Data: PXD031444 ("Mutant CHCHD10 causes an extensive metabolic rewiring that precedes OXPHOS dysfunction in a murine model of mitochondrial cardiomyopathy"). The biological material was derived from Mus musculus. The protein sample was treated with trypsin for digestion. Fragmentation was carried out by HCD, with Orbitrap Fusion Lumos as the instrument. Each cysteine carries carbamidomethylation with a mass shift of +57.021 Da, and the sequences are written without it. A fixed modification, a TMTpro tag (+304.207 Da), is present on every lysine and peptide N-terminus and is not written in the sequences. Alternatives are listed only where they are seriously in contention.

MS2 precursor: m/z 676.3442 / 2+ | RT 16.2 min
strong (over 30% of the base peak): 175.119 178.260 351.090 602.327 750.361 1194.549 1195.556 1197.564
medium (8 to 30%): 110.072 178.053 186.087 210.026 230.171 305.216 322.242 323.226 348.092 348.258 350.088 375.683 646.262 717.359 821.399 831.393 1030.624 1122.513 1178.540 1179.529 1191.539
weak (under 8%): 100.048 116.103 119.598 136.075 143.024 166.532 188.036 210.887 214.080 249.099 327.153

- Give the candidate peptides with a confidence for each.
    SENDALNER [99%]

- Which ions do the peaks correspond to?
  m/z 175.119: y1
m/z 305.216: tag ion
m/z 602.327: y5
m/z 717.359: y6
m/z 750.361: b4
m/z 821.399: b5
m/z 831.393: y7

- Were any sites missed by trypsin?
  Missed cleavages: none.